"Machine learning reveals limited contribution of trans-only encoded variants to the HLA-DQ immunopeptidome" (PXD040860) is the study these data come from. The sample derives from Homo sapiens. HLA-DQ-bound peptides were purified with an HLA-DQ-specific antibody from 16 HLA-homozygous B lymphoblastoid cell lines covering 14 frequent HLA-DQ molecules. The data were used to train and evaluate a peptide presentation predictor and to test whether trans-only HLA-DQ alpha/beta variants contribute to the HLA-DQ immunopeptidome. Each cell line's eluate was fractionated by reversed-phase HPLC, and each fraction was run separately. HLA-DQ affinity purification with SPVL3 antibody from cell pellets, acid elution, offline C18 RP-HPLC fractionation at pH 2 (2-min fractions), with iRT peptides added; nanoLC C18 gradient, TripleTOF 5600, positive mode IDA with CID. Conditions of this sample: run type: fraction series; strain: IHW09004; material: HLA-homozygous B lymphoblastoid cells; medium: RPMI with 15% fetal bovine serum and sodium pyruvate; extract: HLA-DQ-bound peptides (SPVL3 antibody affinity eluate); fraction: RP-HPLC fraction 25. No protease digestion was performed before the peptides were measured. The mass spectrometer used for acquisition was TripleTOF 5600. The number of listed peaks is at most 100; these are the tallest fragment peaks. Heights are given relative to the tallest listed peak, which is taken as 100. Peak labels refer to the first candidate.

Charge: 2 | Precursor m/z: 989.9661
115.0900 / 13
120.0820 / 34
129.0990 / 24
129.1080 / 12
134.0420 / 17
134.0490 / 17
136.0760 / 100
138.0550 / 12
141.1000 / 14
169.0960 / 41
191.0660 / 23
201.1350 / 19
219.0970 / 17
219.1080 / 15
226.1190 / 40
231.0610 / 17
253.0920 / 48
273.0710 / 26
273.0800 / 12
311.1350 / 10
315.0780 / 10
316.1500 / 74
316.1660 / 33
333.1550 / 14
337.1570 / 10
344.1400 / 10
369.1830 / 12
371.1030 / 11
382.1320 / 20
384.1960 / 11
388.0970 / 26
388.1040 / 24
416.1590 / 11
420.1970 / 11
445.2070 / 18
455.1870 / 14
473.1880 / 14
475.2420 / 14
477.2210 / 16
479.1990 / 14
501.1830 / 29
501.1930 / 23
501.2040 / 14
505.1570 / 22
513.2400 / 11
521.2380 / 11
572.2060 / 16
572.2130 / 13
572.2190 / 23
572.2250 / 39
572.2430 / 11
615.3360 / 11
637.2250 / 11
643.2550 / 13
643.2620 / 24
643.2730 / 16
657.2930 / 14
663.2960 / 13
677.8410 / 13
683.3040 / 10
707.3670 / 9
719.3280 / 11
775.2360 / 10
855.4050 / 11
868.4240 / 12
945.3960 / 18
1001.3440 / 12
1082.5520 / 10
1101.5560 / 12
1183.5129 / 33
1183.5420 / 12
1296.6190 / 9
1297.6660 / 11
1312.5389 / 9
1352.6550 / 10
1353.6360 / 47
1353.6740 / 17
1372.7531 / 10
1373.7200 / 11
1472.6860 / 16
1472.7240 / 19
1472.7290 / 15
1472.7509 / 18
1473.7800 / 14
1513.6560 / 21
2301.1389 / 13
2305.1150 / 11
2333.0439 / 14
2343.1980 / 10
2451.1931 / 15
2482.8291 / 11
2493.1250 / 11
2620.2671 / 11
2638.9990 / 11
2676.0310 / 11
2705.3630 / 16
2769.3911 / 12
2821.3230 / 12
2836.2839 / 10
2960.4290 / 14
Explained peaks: {"y2 +AE": 219.0970, "y3 +P": 316.1500, "y6 +GFY": 683.3040, "b2 +DH": 253.0920, "b3 +E": 382.1320, "b10": 1183.5420, "b11 +L": 1296.6190, "b12 +G": 1353.6360, "y15-NH3²⁺": 855.4050, "b8-NH3²⁺": 455.1870, "imm(F)": 120.0820, "imm(Y)": 136.0760}
Ranked matches:
1) DHEATLRCWALGFYPAE 0.99
Chemical formula: C90H127N23O26S
Calculated monoisotopic mass: 1977.9043 Da
Matched intensity: 22%
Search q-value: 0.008
Precursor neutral mass: 1977.918 Da
Order taken from the database: D1-H2, A4-A10, F13-Y14, A16-E17